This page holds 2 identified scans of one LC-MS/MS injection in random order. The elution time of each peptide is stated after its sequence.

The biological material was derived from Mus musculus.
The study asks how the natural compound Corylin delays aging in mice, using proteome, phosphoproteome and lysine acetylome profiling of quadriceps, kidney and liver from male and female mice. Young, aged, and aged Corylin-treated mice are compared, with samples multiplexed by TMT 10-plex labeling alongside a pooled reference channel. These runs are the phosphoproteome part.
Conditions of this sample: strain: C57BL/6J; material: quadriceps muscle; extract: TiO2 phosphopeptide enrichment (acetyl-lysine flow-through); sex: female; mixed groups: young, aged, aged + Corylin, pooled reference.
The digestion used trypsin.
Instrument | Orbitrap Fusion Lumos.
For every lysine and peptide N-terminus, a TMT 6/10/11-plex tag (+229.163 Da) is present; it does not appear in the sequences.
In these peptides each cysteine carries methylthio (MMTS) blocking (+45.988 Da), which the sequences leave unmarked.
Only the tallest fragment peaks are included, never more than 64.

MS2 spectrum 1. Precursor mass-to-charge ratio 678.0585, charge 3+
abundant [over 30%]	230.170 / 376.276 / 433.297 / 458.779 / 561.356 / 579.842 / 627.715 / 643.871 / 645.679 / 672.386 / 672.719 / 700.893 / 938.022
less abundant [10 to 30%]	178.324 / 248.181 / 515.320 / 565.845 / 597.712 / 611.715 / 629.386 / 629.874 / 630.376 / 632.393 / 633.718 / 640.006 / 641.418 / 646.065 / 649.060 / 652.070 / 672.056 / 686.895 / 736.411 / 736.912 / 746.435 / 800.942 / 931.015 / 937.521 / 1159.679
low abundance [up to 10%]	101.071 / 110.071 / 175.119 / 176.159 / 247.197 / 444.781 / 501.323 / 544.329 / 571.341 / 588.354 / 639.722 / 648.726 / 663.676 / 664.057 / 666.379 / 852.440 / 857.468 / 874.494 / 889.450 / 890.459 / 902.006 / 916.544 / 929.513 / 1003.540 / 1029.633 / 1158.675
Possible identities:
1. AKEELEQNAQGK [99%]
Ions assigned:
- precursor-17(3+) 13C, 672.719
- intact tag, 230.170
- precursor-17(3+), 672.386
- y2, 433.297
- b8(2+), 700.893
- b6(2+), 579.842
- y3, 561.356
- y1, 376.276
- b7(2+), 643.871
- b4(2+), 458.779
- y4, 632.393
- b9(2+) 13C, 736.912
- y5, 746.435
- b9(2+), 736.411
- b5(2+), 515.320
- b6 13C, 1159.679
- precursor-18(3+), 672.056
- y3-17, 544.329
- b6, 1158.675
- y7, 1003.540
- y6-17, 857.468
- y6, 874.494
- b4, 916.544
- b5, 1029.633
- immonium Q, 101.071
Elution time: 36.4 minutes

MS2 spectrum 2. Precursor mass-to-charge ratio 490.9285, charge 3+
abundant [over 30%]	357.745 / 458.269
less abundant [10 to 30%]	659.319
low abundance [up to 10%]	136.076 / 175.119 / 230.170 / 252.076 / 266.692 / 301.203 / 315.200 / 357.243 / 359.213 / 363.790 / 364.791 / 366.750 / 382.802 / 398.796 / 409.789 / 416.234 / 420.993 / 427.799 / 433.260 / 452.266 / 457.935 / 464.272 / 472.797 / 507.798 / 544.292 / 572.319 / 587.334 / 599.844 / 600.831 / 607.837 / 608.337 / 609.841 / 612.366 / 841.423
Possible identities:
1. EGQDIS(ph)KR [99%]
Ions assigned:
- precursor-98(3+), 458.269
- y4-98(2+), 357.745
- b4, 659.319
- y1, 175.119
- intact tag, 230.170
- b7-98(2+), 599.844
- y7-98(2+), 507.798
- y2(2+), 266.692
- b3, 544.292
- y3-98(2+), 301.203
- b1, 359.213
- b2, 416.234
- b6-98, 841.423
Elution time: 19.5 minutes